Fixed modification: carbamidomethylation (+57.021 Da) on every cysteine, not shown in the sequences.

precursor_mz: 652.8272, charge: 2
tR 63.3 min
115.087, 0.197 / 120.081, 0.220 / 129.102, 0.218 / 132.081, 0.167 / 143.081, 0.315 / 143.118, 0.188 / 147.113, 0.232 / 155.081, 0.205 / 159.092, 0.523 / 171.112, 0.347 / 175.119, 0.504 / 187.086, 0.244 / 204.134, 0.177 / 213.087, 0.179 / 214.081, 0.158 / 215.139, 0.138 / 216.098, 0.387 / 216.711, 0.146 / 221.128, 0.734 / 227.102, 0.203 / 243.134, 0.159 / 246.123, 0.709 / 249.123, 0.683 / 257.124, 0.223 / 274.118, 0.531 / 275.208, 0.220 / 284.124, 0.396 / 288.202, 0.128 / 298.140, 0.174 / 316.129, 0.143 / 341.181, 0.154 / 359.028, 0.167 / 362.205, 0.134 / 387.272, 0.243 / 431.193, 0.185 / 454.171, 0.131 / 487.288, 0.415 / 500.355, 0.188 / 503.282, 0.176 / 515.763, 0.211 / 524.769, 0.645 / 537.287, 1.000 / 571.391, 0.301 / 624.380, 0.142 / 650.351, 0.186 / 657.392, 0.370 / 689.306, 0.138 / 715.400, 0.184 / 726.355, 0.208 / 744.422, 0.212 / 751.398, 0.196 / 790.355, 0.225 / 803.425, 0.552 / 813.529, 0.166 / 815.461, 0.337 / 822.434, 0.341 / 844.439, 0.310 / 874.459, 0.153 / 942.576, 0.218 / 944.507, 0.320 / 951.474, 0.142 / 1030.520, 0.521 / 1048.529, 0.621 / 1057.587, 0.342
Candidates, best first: {"AANPEATFGELGK": "confident, 99%"}
Chemical formula: C57H89N15O20 | Matched intensity: 26% | Bond coverage: 9 of 12 | Species: Phaffia rhodozyma | Order not shown by the fragments: G9-L11
Peak annotations: 115.087 a2+, 120.081 imm F, 129.102 y1-H2O+, 143.081 b2+, 147.113 y1+, 204.134 y2+, 257.124 b3+, 298.140 int. PEA, 503.282 y5+, 515.763 y10-H2O++, 524.769 y10++, 650.351 y6+, 751.398 y7+, 822.434 y8+, 951.474 y9+, 1030.520 y10-H2O+, 1048.529 y10+
Probable co-eluting peptide: TFLEASPALQTK (2+), giving 249.123 b2+, 362.205 b3+, 657.392 y6+, 744.422 y7+, 815.461 y8+, 944.507 y9+, 1057.587 y10+

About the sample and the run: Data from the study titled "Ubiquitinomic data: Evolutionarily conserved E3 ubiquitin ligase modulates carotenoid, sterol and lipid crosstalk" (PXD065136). In terms of species, the sample is from Phaffia rhodozyma. Sample details: strain: CBS 6938; material: cells; time: 12 h culture; extract: K-ε-GG ubiquitin remnant peptide enrichment. The protein sample was treated with trypsin for digestion. Acquisition: HCD on Q Exactive HF-X.